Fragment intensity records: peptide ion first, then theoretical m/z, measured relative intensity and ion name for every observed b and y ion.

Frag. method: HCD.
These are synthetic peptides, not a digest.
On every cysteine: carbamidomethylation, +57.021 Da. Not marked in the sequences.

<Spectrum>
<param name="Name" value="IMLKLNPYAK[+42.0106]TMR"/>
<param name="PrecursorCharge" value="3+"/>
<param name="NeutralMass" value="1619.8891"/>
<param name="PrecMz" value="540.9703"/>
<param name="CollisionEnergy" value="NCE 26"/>
<ms2>
  <Peak m_z="175.119" intensity="40" assignment="y1"/>
  <Peak m_z="245.132" intensity="200" assignment="b2"/>
  <Peak m_z="289.160" intensity="60" assignment="y4^2"/>
  <Peak m_z="306.159" intensity="50" assignment="y2"/>
  <Peak m_z="324.679" intensity="50" assignment="y5^2"/>
  <Peak m_z="357.223" intensity="10" assignment="b6^2"/>
  <Peak m_z="358.216" intensity="10" assignment="b3"/>
  <Peak m_z="405.749" intensity="230" assignment="b7^2"/>
  <Peak m_z="407.207" intensity="180" assignment="y3"/>
  <Peak m_z="454.737" intensity="340" assignment="y7^2"/>
  <Peak m_z="486.311" intensity="40" assignment="b4"/>
  <Peak m_z="487.281" intensity="30" assignment="b8^2"/>
  <Peak m_z="511.758" intensity="10" assignment="y8^2"/>
  <Peak m_z="577.313" intensity="350" assignment="y4"/>
  <Peak m_z="599.395" intensity="30" assignment="b5"/>
  <Peak m_z="632.348" intensity="180" assignment="y10^2"/>
  <Peak m_z="648.350" intensity="990" assignment="y5"/>
  <Peak m_z="688.890" intensity="1000" assignment="y11^2"/>
  <Peak m_z="713.438" intensity="410" assignment="b6"/>
  <Peak m_z="754.410" intensity="660" assignment="y12^2"/>
  <Peak m_z="810.491" intensity="30" assignment="b7"/>
  <Peak m_z="811.413" intensity="130" assignment="y6"/>
  <Peak m_z="908.466" intensity="310" assignment="y7"/>
  <Peak m_z="973.554" intensity="40" assignment="b8"/>
  <Peak m_z="1022.509" intensity="140" assignment="y8"/>
  <Peak m_z="1044.591" intensity="30" assignment="b9"/>
  <Peak m_z="1135.593" intensity="140" assignment="y9"/>
</ms2>
</Spectrum>

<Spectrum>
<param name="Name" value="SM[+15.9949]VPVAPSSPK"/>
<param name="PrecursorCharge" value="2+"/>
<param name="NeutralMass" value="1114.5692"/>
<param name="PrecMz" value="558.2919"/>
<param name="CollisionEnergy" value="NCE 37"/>
<ms2>
  <Peak m_z="147.113" intensity="20" assignment="y1"/>
  <Peak m_z="235.075" intensity="1000" assignment="b2"/>
  <Peak m_z="244.166" intensity="160" assignment="y2"/>
  <Peak m_z="331.198" intensity="70" assignment="y3"/>
  <Peak m_z="334.143" intensity="100" assignment="b3"/>
  <Peak m_z="391.724" intensity="90" assignment="y8^2"/>
  <Peak m_z="418.230" intensity="20" assignment="y4"/>
  <Peak m_z="515.282" intensity="510" assignment="y5"/>
  <Peak m_z="586.320" intensity="260" assignment="y6"/>
  <Peak m_z="685.388" intensity="70" assignment="y7"/>
  <Peak m_z="782.441" intensity="700" assignment="y8"/>
  <Peak m_z="881.509" intensity="130" assignment="y9"/>
</ms2>
</Spectrum>

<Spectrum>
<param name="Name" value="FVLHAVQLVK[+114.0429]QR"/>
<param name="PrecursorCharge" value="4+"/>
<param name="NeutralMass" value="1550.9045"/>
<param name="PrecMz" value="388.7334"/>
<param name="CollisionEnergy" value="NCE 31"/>
<ms2>
  <Peak m_z="175.119" intensity="210" assignment="y1"/>
  <Peak m_z="247.144" intensity="120" assignment="b2"/>
  <Peak m_z="249.147" intensity="30" assignment="b4^2"/>
  <Peak m_z="273.161" intensity="30" assignment="y3^2"/>
  <Peak m_z="284.666" intensity="10" assignment="b5^2"/>
  <Peak m_z="303.178" intensity="470" assignment="y2"/>
  <Peak m_z="322.696" intensity="50" assignment="y4^2"/>
  <Peak m_z="334.200" intensity="30" assignment="b6^2"/>
  <Peak m_z="398.229" intensity="90" assignment="b7^2"/>
  <Peak m_z="417.252" intensity="30" assignment="b10^3"/>
  <Peak m_z="497.287" intensity="70" assignment="b4"/>
  <Peak m_z="545.315" intensity="1000" assignment="y3"/>
  <Peak m_z="568.324" intensity="210" assignment="b5"/>
  <Peak m_z="596.849" intensity="70" assignment="y9^2"/>
  <Peak m_z="644.384" intensity="300" assignment="y4"/>
  <Peak m_z="667.393" intensity="230" assignment="b6"/>
  <Peak m_z="757.468" intensity="110" assignment="y5"/>
  <Peak m_z="795.451" intensity="240" assignment="b7"/>
  <Peak m_z="885.526" intensity="20" assignment="y6"/>
  <Peak m_z="908.535" intensity="60" assignment="b8"/>
</ms2>
</Spectrum>

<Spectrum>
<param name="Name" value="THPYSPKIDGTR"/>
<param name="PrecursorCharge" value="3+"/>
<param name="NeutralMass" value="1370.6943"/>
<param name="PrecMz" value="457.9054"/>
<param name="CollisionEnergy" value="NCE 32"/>
<ms2>
  <Peak m_z="175.119" intensity="70" assignment="y1"/>
  <Peak m_z="239.114" intensity="1000" assignment="b2"/>
  <Peak m_z="333.188" intensity="510" assignment="y3"/>
  <Peak m_z="336.167" intensity="10" assignment="b3"/>
  <Peak m_z="345.201" intensity="70" assignment="y6^2"/>
  <Peak m_z="393.727" intensity="240" assignment="y7^2"/>
  <Peak m_z="437.243" intensity="410" assignment="y8^2"/>
  <Peak m_z="448.215" intensity="310" assignment="y4"/>
  <Peak m_z="499.230" intensity="10" assignment="b4"/>
  <Peak m_z="518.775" intensity="120" assignment="y9^2"/>
  <Peak m_z="561.299" intensity="380" assignment="y5"/>
  <Peak m_z="567.301" intensity="840" assignment="y10^2"/>
  <Peak m_z="586.262" intensity="70" assignment="b5"/>
  <Peak m_z="689.394" intensity="110" assignment="y6"/>
  <Peak m_z="786.447" intensity="590" assignment="y7"/>
  <Peak m_z="873.479" intensity="440" assignment="y8"/>
  <Peak m_z="1036.542" intensity="150" assignment="y9"/>
</ms2>
</Spectrum>

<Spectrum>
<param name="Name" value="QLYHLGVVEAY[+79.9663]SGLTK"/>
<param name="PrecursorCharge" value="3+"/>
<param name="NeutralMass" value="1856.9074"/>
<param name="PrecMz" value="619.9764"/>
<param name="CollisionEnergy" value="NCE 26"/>
<ms2>
  <Peak m_z="147.113" intensity="180" assignment="y1"/>
  <Peak m_z="242.150" intensity="110" assignment="b2"/>
  <Peak m_z="248.160" intensity="180" assignment="y2"/>
  <Peak m_z="356.692" intensity="50" assignment="b6^2"/>
  <Peak m_z="361.245" intensity="30" assignment="y3"/>
  <Peak m_z="406.227" intensity="200" assignment="b7^2"/>
  <Peak m_z="410.186" intensity="200" assignment="y7^2"/>
  <Peak m_z="418.266" intensity="80" assignment="y4"/>
  <Peak m_z="455.761" intensity="90" assignment="b8^2"/>
  <Peak m_z="474.707" intensity="180" assignment="y8^2"/>
  <Peak m_z="505.298" intensity="260" assignment="y5"/>
  <Peak m_z="520.282" intensity="120" assignment="b9^2"/>
  <Peak m_z="524.242" intensity="360" assignment="y9^2"/>
  <Peak m_z="602.286" intensity="40" assignment="y11^2"/>
  <Peak m_z="712.378" intensity="140" assignment="b6"/>
  <Peak m_z="748.328" intensity="580" assignment="y6"/>
  <Peak m_z="808.890" intensity="170" assignment="y14^2"/>
  <Peak m_z="811.446" intensity="550" assignment="b7"/>
  <Peak m_z="819.365" intensity="1000" assignment="y7"/>
  <Peak m_z="865.432" intensity="30" assignment="y15^2"/>
  <Peak m_z="910.515" intensity="200" assignment="b8"/>
  <Peak m_z="948.407" intensity="550" assignment="y8"/>
  <Peak m_z="1039.557" intensity="80" assignment="b9"/>
  <Peak m_z="1047.476" intensity="270" assignment="y9"/>
  <Peak m_z="1203.566" intensity="70" assignment="y11"/>
</ms2>
</Spectrum>

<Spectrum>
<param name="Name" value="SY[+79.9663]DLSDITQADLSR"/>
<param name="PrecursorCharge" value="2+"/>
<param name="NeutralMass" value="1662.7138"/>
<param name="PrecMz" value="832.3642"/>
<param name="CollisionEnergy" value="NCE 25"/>
<ms2>
  <Peak m_z="175.119" intensity="90" assignment="y1"/>
  <Peak m_z="262.151" intensity="130" assignment="y2"/>
  <Peak m_z="331.069" intensity="270" assignment="b2"/>
  <Peak m_z="375.235" intensity="120" assignment="y3"/>
  <Peak m_z="446.096" intensity="890" assignment="b3"/>
  <Peak m_z="490.262" intensity="200" assignment="y4"/>
  <Peak m_z="559.180" intensity="310" assignment="b4"/>
  <Peak m_z="561.299" intensity="300" assignment="y5"/>
  <Peak m_z="646.212" intensity="110" assignment="b5"/>
  <Peak m_z="689.358" intensity="250" assignment="y6"/>
  <Peak m_z="761.239" intensity="260" assignment="b6"/>
  <Peak m_z="790.405" intensity="900" assignment="y7"/>
  <Peak m_z="874.323" intensity="170" assignment="b7"/>
  <Peak m_z="903.489" intensity="340" assignment="y8"/>
  <Peak m_z="975.371" intensity="80" assignment="b8"/>
  <Peak m_z="1018.516" intensity="560" assignment="y9"/>
  <Peak m_z="1105.548" intensity="1000" assignment="y10"/>
  <Peak m_z="1218.632" intensity="140" assignment="y11"/>
  <Peak m_z="1333.659" intensity="240" assignment="y12"/>
</ms2>
</Spectrum>

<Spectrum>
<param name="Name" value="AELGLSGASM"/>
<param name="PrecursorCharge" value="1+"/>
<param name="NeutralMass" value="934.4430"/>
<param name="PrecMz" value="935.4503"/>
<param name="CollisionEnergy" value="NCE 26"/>
<ms2>
  <Peak m_z="150.058" intensity="10" assignment="y1"/>
  <Peak m_z="201.087" intensity="100" assignment="b2"/>
  <Peak m_z="237.090" intensity="160" assignment="y2"/>
  <Peak m_z="308.127" intensity="40" assignment="y3"/>
  <Peak m_z="314.171" intensity="110" assignment="b3"/>
  <Peak m_z="365.149" intensity="40" assignment="y4"/>
  <Peak m_z="371.193" intensity="470" assignment="b4"/>
  <Peak m_z="452.181" intensity="520" assignment="y5"/>
  <Peak m_z="484.277" intensity="460" assignment="b5"/>
  <Peak m_z="565.265" intensity="200" assignment="y6"/>
  <Peak m_z="571.309" intensity="460" assignment="b6"/>
  <Peak m_z="622.286" intensity="320" assignment="y7"/>
  <Peak m_z="628.330" intensity="370" assignment="b7"/>
  <Peak m_z="699.367" intensity="1000" assignment="b8"/>
  <Peak m_z="735.371" intensity="530" assignment="y8"/>
  <Peak m_z="786.399" intensity="450" assignment="b9"/>
  <Peak m_z="864.413" intensity="20" assignment="y9"/>
</ms2>
</Spectrum>

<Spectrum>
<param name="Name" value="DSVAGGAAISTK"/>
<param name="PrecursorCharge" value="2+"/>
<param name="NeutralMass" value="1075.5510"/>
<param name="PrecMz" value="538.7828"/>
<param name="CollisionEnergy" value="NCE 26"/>
<ms2>
  <Peak m_z="203.066" intensity="130" assignment="b2"/>
  <Peak m_z="248.160" intensity="20" assignment="y2"/>
  <Peak m_z="302.135" intensity="310" assignment="b3"/>
  <Peak m_z="335.193" intensity="110" assignment="y3"/>
  <Peak m_z="373.172" intensity="150" assignment="b4"/>
  <Peak m_z="388.219" intensity="20" assignment="y9^2"/>
  <Peak m_z="430.193" intensity="20" assignment="b5"/>
  <Peak m_z="437.753" intensity="90" assignment="y10^2"/>
  <Peak m_z="448.277" intensity="40" assignment="y4"/>
  <Peak m_z="519.314" intensity="60" assignment="y5"/>
  <Peak m_z="590.351" intensity="40" assignment="y6"/>
  <Peak m_z="629.289" intensity="20" assignment="b8"/>
  <Peak m_z="647.372" intensity="160" assignment="y7"/>
  <Peak m_z="704.394" intensity="850" assignment="y8"/>
  <Peak m_z="775.431" intensity="1000" assignment="y9"/>
  <Peak m_z="874.499" intensity="70" assignment="y10"/>
</ms2>
</Spectrum>

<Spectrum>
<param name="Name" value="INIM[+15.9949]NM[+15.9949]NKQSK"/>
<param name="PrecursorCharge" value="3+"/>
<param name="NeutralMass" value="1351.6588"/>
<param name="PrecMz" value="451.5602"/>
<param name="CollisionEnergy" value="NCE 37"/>
<ms2>
  <Peak m_z="147.113" intensity="461" assignment="y1"/>
  <Peak m_z="228.134" intensity="956" assignment="b2"/>
  <Peak m_z="234.145" intensity="1000" assignment="y2"/>
  <Peak m_z="362.203" intensity="396" assignment="y3"/>
  <Peak m_z="376.192" intensity="66" assignment="y6^2"/>
  <Peak m_z="433.213" intensity="198" assignment="y7^2"/>
  <Peak m_z="490.298" intensity="319" assignment="y4"/>
  <Peak m_z="506.731" intensity="275" assignment="y8^2"/>
  <Peak m_z="563.273" intensity="77" assignment="y9^2"/>
  <Peak m_z="604.341" intensity="396" assignment="y5"/>
  <Peak m_z="620.295" intensity="22" assignment="y10^2"/>
  <Peak m_z="751.377" intensity="209" assignment="y6"/>
  <Peak m_z="865.420" intensity="385" assignment="y7"/>
  <Peak m_z="1012.455" intensity="187" assignment="y8"/>
</ms2>
</Spectrum>

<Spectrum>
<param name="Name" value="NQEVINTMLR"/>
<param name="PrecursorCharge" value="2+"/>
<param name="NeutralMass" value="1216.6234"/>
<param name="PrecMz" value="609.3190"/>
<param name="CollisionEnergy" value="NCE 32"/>
<ms2>
  <Peak m_z="175.119" intensity="200" assignment="y1"/>
  <Peak m_z="243.109" intensity="630" assignment="b2"/>
  <Peak m_z="288.203" intensity="60" assignment="y2"/>
  <Peak m_z="372.151" intensity="450" assignment="b3"/>
  <Peak m_z="419.243" intensity="80" assignment="y3"/>
  <Peak m_z="471.220" intensity="80" assignment="b4"/>
  <Peak m_z="520.291" intensity="150" assignment="y4"/>
  <Peak m_z="634.334" intensity="610" assignment="y5"/>
  <Peak m_z="747.418" intensity="1000" assignment="y6"/>
  <Peak m_z="799.394" intensity="30" assignment="b7"/>
  <Peak m_z="846.487" intensity="730" assignment="y7"/>
  <Peak m_z="975.529" intensity="970" assignment="y8"/>
  <Peak m_z="1103.588" intensity="10" assignment="y9"/>
</ms2>
</Spectrum>

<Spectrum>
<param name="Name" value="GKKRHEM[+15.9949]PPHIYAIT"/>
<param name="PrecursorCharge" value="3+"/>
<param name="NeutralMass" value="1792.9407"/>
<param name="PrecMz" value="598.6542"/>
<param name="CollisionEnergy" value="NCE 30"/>
<ms2>
  <Peak m_z="120.066" intensity="419" assignment="y1"/>
  <Peak m_z="186.124" intensity="14" assignment="b2"/>
  <Peak m_z="233.150" intensity="149" assignment="y2"/>
  <Peak m_z="304.187" intensity="14" assignment="y3"/>
  <Peak m_z="442.232" intensity="27" assignment="b7^2"/>
  <Peak m_z="467.250" intensity="14" assignment="y4"/>
  <Peak m_z="490.758" intensity="14" assignment="b8^2"/>
  <Peak m_z="539.285" intensity="14" assignment="b9^2"/>
  <Peak m_z="607.814" intensity="1000" assignment="b10^2"/>
  <Peak m_z="664.356" intensity="419" assignment="b11^2"/>
  <Peak m_z="736.421" intensity="27" assignment="b6"/>
  <Peak m_z="745.888" intensity="284" assignment="b12^2"/>
  <Peak m_z="781.406" intensity="1000" assignment="b13^2"/>
  <Peak m_z="837.948" intensity="324" assignment="b14^2"/>
  <Peak m_z="883.457" intensity="27" assignment="b7"/>
</ms2>
</Spectrum>

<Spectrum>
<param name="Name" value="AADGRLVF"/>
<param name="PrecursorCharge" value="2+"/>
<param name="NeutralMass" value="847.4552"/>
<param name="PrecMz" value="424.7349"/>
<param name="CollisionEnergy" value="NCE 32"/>
<ms2>
  <Peak m_z="143.081" intensity="260" assignment="b2"/>
  <Peak m_z="166.086" intensity="320" assignment="y1"/>
  <Peak m_z="258.108" intensity="20" assignment="b3"/>
  <Peak m_z="265.155" intensity="30" assignment="y2"/>
  <Peak m_z="471.231" intensity="130" assignment="b5"/>
  <Peak m_z="534.340" intensity="20" assignment="y4"/>
  <Peak m_z="584.315" intensity="150" assignment="b6"/>
  <Peak m_z="591.361" intensity="470" assignment="y5"/>
  <Peak m_z="683.383" intensity="120" assignment="b7"/>
  <Peak m_z="706.388" intensity="1000" assignment="y6"/>
  <Peak m_z="777.425" intensity="260" assignment="y7"/>
</ms2>
</Spectrum>

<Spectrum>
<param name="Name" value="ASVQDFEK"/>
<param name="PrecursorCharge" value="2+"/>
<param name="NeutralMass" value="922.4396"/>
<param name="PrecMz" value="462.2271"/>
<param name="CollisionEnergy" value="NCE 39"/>
<ms2>
  <Peak m_z="147.113" intensity="848" assignment="y1"/>
  <Peak m_z="159.076" intensity="663" assignment="b2"/>
  <Peak m_z="258.145" intensity="870" assignment="b3"/>
  <Peak m_z="276.155" intensity="533" assignment="y2"/>
  <Peak m_z="423.224" intensity="1000" assignment="y3"/>
  <Peak m_z="538.251" intensity="826" assignment="y4"/>
  <Peak m_z="648.299" intensity="533" assignment="b6"/>
  <Peak m_z="666.309" intensity="696" assignment="y5"/>
  <Peak m_z="765.378" intensity="293" assignment="y6"/>
  <Peak m_z="852.410" intensity="207" assignment="y7"/>
</ms2>
</Spectrum>